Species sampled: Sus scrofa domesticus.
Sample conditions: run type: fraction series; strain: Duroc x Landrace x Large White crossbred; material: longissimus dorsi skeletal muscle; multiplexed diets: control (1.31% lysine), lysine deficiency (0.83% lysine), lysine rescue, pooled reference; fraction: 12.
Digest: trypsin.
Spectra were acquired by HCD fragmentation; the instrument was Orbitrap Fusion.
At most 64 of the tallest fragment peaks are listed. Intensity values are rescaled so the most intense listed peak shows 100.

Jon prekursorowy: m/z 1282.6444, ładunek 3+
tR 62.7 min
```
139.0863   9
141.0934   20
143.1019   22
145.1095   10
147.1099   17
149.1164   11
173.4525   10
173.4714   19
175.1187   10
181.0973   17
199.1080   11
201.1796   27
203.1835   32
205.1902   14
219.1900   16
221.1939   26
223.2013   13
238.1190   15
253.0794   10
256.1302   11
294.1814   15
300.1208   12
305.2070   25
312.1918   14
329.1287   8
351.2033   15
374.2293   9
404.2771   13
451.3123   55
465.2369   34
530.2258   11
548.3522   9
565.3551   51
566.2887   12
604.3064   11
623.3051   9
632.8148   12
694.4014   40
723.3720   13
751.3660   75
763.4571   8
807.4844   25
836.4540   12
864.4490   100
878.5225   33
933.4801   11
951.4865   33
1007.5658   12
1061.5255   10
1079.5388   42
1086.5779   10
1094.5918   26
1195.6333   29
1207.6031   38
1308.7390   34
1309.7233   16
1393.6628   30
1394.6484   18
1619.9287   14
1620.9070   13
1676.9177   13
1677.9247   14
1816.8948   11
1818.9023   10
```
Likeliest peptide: (itraq8)-C(cam)TGQISQQGEC(cam)SVETSLGPTILTSEALENK(itraq8)
ID confidence: near certain
Calculated monoisotopic mass: 3844.9284 Da
Intensity explained: 64%
Backbone bonds with an ion: 20 of 29
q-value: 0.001
Precursor neutral mass: 3844.911 Da
Peak assignments:
864.4490,b(5)
751.3660,b(4)
451.3123,y(1)
565.3551,y(2)
1079.5388,b(7)
694.4014,y(3)
1207.6031,b(8)
465.2369,b(1)
1308.7390,y(9)
878.5225,y(5)
951.4865,b(6)
1393.6628,b(10)
1195.6333,y(8)
1094.5918,y(7)
807.4844,y(4)
181.0973,internal PT-H2O
294.1814,internal PTI-H2O
238.1190,internal GPT-H2O
312.1918,internal PTI
1677.9247,y(13) 13C
1619.9287,y(12)
723.3720,a(4)
1676.9177,y(13)
836.4540,a(5)
566.2887,b(2)
1007.5658,y(6)
933.4801,b(6)-H2O
256.1302,internal GPT
199.1080,internal PT
1061.5255,b(7)-H2O
623.3051,b(3)